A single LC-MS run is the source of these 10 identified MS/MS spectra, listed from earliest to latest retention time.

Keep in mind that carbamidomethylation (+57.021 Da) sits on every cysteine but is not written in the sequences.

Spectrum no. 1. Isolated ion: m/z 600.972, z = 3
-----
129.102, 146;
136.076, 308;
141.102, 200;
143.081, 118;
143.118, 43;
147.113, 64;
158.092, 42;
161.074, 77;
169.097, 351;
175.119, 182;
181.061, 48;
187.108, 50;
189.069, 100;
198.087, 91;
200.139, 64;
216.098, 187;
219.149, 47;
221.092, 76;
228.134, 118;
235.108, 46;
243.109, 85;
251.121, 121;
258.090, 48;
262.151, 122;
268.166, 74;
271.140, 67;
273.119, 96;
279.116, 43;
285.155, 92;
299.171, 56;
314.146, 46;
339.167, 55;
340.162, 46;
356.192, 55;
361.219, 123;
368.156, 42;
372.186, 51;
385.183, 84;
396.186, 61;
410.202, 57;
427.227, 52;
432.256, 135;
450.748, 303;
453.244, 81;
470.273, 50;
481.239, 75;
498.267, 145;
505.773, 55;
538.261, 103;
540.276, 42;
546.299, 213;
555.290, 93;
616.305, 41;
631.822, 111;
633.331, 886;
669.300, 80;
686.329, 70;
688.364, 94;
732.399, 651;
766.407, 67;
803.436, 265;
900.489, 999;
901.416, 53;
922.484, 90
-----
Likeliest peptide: AAQNLGMSQPAVSNAVSR (confidence 99%)
Formula: C73H125N25O26S
Protein: Probable HTH-type transcriptional regulator LeuO (leuO, B6EMM9)
Measured neutral mass: 1799.894 Da
Fragment assignments: 141.102: internal PA-28 | 143.081: b2 | 158.092: y1-17 | 161.074: internal GM-28 | 169.097: internal PA | 175.119: y1 | 187.108: internal VS | 189.069: internal GM | 198.087: internal SQ-18 | 200.139: internal NL-28 | 216.098: internal SQ | 228.134: internal NL | 243.109: internal QN | 262.151: y2 | 268.166: internal PAV | 271.140: b3 | 273.119: internal SNA | 285.155: internal NLG | 314.146: internal AQN | 356.192: internal QNL | 361.219: y3 | 368.156: b4-17 | 372.186: internal AVSN | 385.183: b4 | 427.227: internal AQNL | 432.256: y4 | 450.748: y9^2 | 470.273: a5 | 481.239: b5-17 | 498.267: b5 | 505.773: y10-18^2 | 538.261: b6-17 | 540.276: internal PAVSNA | 546.299: y5 | 555.290: b6 | 616.305: y6-17 | 633.331: y6 | 669.300: b7-17 | 686.329: b7 | 732.399: y7 | 803.436: y8 | 900.489: y9 | 901.416: b9

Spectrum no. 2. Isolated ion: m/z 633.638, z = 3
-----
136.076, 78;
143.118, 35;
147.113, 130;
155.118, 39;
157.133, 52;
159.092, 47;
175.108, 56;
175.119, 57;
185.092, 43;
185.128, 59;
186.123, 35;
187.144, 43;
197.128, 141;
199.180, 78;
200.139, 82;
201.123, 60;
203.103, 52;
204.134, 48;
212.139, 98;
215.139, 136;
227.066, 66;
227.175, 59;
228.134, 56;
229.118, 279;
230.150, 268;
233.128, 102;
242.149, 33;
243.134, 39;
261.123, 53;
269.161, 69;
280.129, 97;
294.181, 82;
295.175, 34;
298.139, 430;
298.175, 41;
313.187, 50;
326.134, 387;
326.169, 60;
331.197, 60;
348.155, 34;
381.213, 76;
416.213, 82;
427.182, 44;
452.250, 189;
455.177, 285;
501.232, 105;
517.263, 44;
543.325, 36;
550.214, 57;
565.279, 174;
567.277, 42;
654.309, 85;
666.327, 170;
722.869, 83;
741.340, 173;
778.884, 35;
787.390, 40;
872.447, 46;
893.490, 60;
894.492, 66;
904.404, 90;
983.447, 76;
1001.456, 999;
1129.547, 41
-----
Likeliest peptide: [Gln->pyro-Glu]-QDVEITTKPYSSDASFK (confidence 99%)
Formula: C84H127N19O31
Protein: Extracellular protein (VSAL_II0252, B6EQM9)
Measured neutral mass: 1897.892 Da
Fragment assignments: 136.076: imm Y | 147.113: y1 | 175.108: internal TT-28 | 185.092: internal TT-18 | 187.144: internal IT-28 | 197.128: internal IT-18 | 201.123: internal VE-28 | 203.103: internal TT | 212.139: internal TK-18 | 215.139: internal IT | 227.066: b2 | 229.118: internal VE | 230.150: internal TK | 233.128: internal PY-28 | 243.134: internal EI | 261.123: internal PY | 294.181: y2 | 298.139: a3 | 313.187: internal TTK-18 | 326.134: b3 | 331.197: internal TTK | 348.155: internal PYS | 381.213: y3 | 427.182: a4 | 452.250: y4 | 455.177: b4 | 501.232: y9^2 | 550.214: internal PYSSD | 565.279: y10^2 | 567.277: y5 | 654.309: y6 | 666.327: y12^2 | 722.869: y13^2 | 741.340: y7 | 778.884: y14-17^2 | 787.390: y14^2 | 904.404: y8 | 983.447: y9-18 | 1001.456: y9 | 1129.547: y10

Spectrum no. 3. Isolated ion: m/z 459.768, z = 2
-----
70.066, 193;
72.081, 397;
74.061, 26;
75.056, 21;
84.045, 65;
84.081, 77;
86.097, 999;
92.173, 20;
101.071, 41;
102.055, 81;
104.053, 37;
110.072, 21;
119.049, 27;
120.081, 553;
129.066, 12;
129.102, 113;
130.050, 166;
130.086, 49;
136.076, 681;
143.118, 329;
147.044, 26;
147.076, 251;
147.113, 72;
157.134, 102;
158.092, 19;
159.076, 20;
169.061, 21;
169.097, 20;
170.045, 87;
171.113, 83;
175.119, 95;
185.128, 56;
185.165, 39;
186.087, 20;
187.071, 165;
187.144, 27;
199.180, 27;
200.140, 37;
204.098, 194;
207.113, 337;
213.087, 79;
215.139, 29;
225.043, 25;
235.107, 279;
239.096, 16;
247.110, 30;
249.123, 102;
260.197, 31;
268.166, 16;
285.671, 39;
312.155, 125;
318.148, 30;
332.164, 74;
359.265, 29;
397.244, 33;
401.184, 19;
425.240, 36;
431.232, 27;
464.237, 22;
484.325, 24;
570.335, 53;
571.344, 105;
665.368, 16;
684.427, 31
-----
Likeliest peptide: YALPDVIK (confidence 99%)
Formula: C44H71N9O12
Protein: HTH-type transcriptional regulator CysB (cysB, B6EMI8)
Measured neutral mass: 917.521 Da
Fragment assignments: 70.066: imm P | 72.081: imm V | 84.081: imm K-17 | 86.097: imm L/I | 129.102: y1-18 | 130.086: y1-17 | 136.076: imm Y | 147.113: y1 | 157.134: internal AL-28 | 185.128: internal AL | 207.113: a2 | 213.087: internal PD | 235.107: b2 | 260.197: y2 | 312.155: internal PDV | 359.265: y3 | 425.240: internal LPDV | 571.344: y5 | 684.427: y6

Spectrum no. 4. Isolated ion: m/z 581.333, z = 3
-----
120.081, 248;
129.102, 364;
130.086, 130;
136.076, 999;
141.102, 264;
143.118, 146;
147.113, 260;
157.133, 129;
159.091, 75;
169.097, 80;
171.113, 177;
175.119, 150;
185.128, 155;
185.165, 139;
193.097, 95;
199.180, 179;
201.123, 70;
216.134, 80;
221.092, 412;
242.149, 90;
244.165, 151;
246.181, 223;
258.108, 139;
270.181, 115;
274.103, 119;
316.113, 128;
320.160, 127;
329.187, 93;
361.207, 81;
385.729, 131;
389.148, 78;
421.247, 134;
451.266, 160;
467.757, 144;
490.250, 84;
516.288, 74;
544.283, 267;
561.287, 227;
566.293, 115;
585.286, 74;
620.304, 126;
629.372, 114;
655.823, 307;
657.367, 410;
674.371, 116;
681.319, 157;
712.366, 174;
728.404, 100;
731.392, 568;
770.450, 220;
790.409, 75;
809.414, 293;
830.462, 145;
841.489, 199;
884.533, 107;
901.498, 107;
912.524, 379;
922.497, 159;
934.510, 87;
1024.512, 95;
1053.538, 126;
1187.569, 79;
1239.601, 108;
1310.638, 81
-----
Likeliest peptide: TRSQAILAAVGIAEDVK (confidence 99%)
Formula: C75H132N22O25
Protein: Small ribosomal subunit protein uS13 (rpsM, B6EPU6)
Measured neutral mass: 1740.977 Da
Fragment assignments: 129.102: y1-18 | 130.086: y1-17 | 147.113: y1 | 242.149: internal AAV | 246.181: y2 | 270.181: internal VGI | 316.113: internal AED | 329.187: b6^2 | 361.207: y3 | 385.729: b7^2 | 421.247: b8^2 | 490.250: y4 | 516.288: a5 | 544.283: b5 | 561.287: y5 | 629.372: a6 | 657.367: b6 | 674.371: y6 | 731.392: y7 | 770.450: b7 | 830.462: y8 | 841.489: b8 | 884.533: a9 | 901.498: y9 | 912.524: b9
Apparently also in the isolation window: YGVIAGEMIKDDLYR/3 at m/z 581.63, with 175.119: y1 | 221.092: b2 | 320.160: b3 | 451.266: y3 | 566.293: y4 | 681.319: y5 | 809.414: y6 | 922.497: y7 | 1053.538: y8 | 1239.601: y10 | 1310.638: y11

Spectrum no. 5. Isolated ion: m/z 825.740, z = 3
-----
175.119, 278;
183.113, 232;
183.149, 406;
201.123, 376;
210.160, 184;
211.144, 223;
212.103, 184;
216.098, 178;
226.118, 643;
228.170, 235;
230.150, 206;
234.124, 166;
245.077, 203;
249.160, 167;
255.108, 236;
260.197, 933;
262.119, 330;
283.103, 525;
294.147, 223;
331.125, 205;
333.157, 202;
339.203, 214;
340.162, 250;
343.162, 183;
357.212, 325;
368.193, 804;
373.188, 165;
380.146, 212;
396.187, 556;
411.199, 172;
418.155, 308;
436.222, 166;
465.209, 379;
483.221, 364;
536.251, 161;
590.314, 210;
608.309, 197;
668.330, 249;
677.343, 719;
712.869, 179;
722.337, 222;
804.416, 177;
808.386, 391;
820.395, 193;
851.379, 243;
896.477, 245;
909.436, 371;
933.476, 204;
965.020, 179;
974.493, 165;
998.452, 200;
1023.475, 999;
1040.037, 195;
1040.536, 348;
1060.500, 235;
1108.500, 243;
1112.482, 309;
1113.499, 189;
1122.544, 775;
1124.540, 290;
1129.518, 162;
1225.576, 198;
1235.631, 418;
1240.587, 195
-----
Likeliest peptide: KVESYDEFNKLVNTMSTNDIK (confidence 99%)
Formula: C107H171N27O38S
Protein: Membrane protein (VSAL_I1251, B6EJY9)
Measured neutral mass: 2474.198 Da
Fragment assignments: 210.160: b2-18 | 211.144: b2-17 | 216.098: internal NT | 228.170: b2 | 234.124: internal FN-28 | 245.077: internal DE | 260.197: y2 | 262.119: internal FN | 331.125: internal TND | 339.203: b3-18 | 343.162: internal NDI | 357.212: b3 | 380.146: internal ESY | 396.187: y7-17^2 | 418.155: internal STND | 590.314: y5 | 668.330: b11-18^2 | 677.343: y6 | 722.337: b6 | 804.416: y14-17^2 | 808.386: y7 | 851.379: b7 | 909.436: y8 | 998.452: b8 | 1023.475: y9 | 1108.500: b19^2 | 1112.482: b9 | 1122.544: y10 | 1124.540: y19^2 | 1235.631: y11 | 1240.587: b10

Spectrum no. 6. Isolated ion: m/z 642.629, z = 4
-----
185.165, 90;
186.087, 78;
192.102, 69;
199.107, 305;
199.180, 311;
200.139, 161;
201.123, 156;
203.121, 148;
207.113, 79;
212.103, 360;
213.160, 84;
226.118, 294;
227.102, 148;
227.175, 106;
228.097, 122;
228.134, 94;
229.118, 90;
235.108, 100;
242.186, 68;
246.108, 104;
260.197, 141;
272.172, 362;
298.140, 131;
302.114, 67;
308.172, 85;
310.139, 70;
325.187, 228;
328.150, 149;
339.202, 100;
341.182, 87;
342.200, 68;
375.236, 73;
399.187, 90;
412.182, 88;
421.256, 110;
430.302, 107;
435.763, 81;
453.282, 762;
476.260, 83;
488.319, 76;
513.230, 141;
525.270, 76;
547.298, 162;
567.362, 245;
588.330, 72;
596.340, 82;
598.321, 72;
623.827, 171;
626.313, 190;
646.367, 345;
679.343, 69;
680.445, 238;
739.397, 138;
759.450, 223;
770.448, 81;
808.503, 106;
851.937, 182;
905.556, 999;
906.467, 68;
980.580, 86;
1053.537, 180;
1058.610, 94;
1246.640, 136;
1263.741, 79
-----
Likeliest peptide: TPEANIIKLPNISASIPQLHAVIK (confidence 99%)
Formula: C117H199N31O33
Protein: Isocitrate dehydrogenase [NADP] (icd, B6EIM0)
Measured neutral mass: 2566.487 Da
Fragment assignments: 199.107: b2 | 228.097: internal SAS-18 | 242.186: y2-18 | 246.108: internal SAS | 260.197: y2 | 298.140: internal PEA | 308.172: internal HAV | 310.139: b3-18 | 325.187: internal LPN | 328.150: b3 | 339.202: internal IPQ | 399.187: b4 | 412.182: internal PEAN | 421.256: internal LHAV | 430.302: y4 | 453.282: y8^2 | 476.260: internal PQLH | 513.230: b5 | 525.270: internal PEANI | 547.298: internal PQLHA | 567.362: y5 | 596.340: b11^2 | 598.321: a6 | 626.313: b6 | 646.367: internal PQLHAV | 680.445: y6 | 739.397: b7 | 808.503: y7 | 905.556: y8 | 980.580: b9 | 1263.741: y12

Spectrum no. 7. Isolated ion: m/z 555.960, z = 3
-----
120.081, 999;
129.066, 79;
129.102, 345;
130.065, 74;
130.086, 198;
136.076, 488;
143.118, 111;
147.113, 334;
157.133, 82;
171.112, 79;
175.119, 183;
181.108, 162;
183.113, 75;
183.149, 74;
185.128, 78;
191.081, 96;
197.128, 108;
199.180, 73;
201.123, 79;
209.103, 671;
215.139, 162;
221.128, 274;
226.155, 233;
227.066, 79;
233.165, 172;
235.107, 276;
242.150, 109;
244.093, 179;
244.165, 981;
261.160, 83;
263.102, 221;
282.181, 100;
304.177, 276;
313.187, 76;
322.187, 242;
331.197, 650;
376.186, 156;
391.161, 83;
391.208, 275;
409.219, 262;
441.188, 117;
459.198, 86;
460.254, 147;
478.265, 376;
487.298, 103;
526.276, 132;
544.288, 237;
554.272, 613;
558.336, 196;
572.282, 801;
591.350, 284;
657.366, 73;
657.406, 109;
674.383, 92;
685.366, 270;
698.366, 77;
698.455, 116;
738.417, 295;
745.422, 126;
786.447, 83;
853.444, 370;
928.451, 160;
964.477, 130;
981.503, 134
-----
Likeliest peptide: HALSYLQDFLFSPK (confidence 99%)
Formula: C80H116N18O21
Protein: ATP-binding protein Uup (uup, B6ELS0)
Measured neutral mass: 1664.858 Da
Fragment assignments: 120.081: imm F | 129.102: y1-18 | 130.086: y1-17 | 136.076: imm Y | 147.113: y1 | 157.133: internal AL-28 | 181.108: a2 | 183.113: internal LS-18 | 185.128: internal AL | 201.123: internal LS | 209.103: b2 | 226.155: y2-18 | 233.165: internal FL-28 | 235.107: internal FS | 242.150: internal LQ | 244.093: internal QD | 244.165: y2 | 261.160: internal FL | 263.102: internal DF | 304.177: b3-18 | 313.187: y3-18 | 322.187: b3 | 331.197: y3 | 376.186: internal DFL | 391.161: internal QDF | 391.208: b4-18 | 409.219: b4 | 460.254: y4-18 | 478.265: y4 | 544.288: a5 | 554.272: b5-18 | 572.282: b5 | 591.350: y5 | 685.366: b6 | 738.417: y6 | 853.444: y7 | 928.451: b8 | 964.477: y8-17 | 981.503: y8

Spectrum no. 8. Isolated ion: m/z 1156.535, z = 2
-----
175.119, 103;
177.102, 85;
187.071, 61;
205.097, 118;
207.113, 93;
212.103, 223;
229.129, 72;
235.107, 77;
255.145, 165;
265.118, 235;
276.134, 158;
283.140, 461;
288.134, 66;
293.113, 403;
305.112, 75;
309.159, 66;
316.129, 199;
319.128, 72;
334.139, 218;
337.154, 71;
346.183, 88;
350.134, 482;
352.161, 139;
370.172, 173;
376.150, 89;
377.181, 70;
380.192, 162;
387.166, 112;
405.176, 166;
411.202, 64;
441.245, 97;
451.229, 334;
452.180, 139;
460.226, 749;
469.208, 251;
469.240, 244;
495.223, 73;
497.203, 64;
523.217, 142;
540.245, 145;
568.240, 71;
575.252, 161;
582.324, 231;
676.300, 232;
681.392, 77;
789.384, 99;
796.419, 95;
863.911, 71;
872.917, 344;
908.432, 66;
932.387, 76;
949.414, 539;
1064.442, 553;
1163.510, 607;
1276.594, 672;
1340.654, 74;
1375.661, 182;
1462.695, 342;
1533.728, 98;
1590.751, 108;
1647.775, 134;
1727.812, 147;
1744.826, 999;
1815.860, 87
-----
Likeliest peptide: YEGFAPGGASVIVDCLTDNGNR (confidence 99%)
Formula: C98H150N28O35S
Protein: Probable transcriptional regulatory protein VSAL_II0141 (VSAL_II0141, B6EQC3)
Measured neutral mass: 2311.055 Da
Fragment assignments: 175.119: y1 | 177.102: internal GF-28 | 187.071: internal EG | 205.097: internal GF | 212.103: internal PGG | 265.118: a2 | 276.134: internal GFA | 283.140: internal APGG | 293.113: b2 | 316.129: internal EGF-18 | 334.139: internal EGF | 346.183: y3 | 350.134: b3 | 370.172: internal PGGAS | 405.176: internal EGFA | 460.226: y4 | 469.208: a4 | 469.240: internal PGGASV | 497.203: b4 | 540.245: a5 | 568.240: b5 | 575.252: y5 | 676.300: y6 | 789.384: y7 | 863.911: y17-18^2 | 872.917: y17^2 | 908.432: y18^2 | 932.387: y8-17 | 949.414: y8 | 1064.442: y9 | 1163.510: y10 | 1276.594: y11 | 1375.661: y12 | 1462.695: y13 | 1533.728: y14 | 1590.751: y15 | 1647.775: y16 | 1727.812: y17-17 | 1744.826: y17 | 1815.860: y18

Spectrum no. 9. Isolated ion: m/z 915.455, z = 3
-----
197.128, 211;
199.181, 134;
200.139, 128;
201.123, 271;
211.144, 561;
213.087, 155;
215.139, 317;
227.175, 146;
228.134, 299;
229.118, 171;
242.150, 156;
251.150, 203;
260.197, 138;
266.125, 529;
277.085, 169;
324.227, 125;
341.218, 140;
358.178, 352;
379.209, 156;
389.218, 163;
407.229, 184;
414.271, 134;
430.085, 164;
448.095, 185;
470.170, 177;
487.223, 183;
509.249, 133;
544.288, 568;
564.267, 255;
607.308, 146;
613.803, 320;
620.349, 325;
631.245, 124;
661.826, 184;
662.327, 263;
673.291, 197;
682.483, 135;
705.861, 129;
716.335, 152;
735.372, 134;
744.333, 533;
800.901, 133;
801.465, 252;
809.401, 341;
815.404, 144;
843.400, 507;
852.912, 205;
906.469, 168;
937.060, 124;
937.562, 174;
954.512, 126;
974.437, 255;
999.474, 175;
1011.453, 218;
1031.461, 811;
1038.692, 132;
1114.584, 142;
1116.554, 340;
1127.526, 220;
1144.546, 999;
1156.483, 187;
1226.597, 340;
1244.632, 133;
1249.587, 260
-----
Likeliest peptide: IDGSYHAVMGLPLM[Oxidation]ETDQLLHQFL (confidence 90%)
Formula: C123H190N30O37S2
Protein: dTTP/UTP pyrophosphatase (VSAL_I0486, B6EM90)
Measured neutral mass: 2743.343 Da
Fragment assignments: 201.123: a2 | 229.118: b2 | 324.227: internal LPL | 358.178: internal PLM[Oxidation] | 379.209: internal LHQ | 389.218: y3-18 | 407.229: y3 | 487.223: internal PLM[Oxidation]E | 544.288: y4 | 613.803: y10-17^2 | 673.291: b6 | 716.335: a7 | 744.333: b7 | 800.901: y13^2 | 815.404: a8 | 843.400: b8 | 974.437: b9 | 1031.461: b10 | 1114.584: y9 | 1116.554: a11 | 1144.546: b11 | 1226.597: y10-17

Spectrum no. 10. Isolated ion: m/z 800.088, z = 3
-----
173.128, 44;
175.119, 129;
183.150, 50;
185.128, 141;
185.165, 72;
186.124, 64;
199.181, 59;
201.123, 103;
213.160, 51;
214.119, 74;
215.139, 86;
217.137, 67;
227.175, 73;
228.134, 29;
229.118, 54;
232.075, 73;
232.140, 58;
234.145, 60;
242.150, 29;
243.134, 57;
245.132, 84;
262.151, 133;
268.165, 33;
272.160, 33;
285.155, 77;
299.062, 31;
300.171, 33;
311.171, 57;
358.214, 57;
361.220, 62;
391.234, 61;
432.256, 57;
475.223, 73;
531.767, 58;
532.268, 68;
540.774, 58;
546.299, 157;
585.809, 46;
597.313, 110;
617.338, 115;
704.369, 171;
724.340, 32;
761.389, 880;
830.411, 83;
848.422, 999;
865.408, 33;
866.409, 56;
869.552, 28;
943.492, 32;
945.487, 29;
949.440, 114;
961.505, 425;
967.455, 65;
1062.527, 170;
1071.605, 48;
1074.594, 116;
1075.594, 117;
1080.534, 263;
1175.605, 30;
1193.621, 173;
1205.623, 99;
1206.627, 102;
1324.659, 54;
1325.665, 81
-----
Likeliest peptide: IASFGNEFTLIMLLSGSANAVSR (confidence 99%)
Formula: C106H172N28O33S
Protein: Glycine cleavage system transcriptional repressor (gcvR, B6EJT3)
Measured neutral mass: 2397.242 Da
Fragment assignments: 173.128: internal LS-28 | 175.119: y1 | 185.128: b2 | 199.181: internal LI-28 | 201.123: internal LS | 215.139: internal TL | 217.137: internal IM-28 | 227.175: internal LI | 245.132: internal IM | 262.151: y2 | 272.160: b3 | 285.155: internal NAV | 358.214: internal LIM | 361.220: y3 | 432.256: y4 | 546.299: y5 | 617.338: y6 | 704.369: y7 | 761.389: y8 | 830.411: y9-18 | 848.422: y9 | 866.409: b8 | 943.492: y10-18 | 949.440: b9-18 | 961.505: y10 | 967.455: b9 | 1062.527: b10-18 | 1074.594: y11 | 1075.594: y11 13C | 1080.534: b10 | 1175.605: b11-18 | 1193.621: b11 | 1205.623: y12 | 1206.627: y12 13C | 1324.659: b12 | 1325.665: b12 13C

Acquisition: Sample origin: Aliivibrio salmonicida LFI1238. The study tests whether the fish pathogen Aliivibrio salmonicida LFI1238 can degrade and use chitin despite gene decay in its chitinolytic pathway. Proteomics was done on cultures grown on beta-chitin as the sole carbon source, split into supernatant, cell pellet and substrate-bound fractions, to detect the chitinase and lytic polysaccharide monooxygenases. Sample details: strain: LFI1238; medium: minimal medium with 1% beta-chitin as sole carbon source; time: mid-exponential phase. The peptides result from digestion with trypsin. These are HCD spectra acquired on Q Exactive.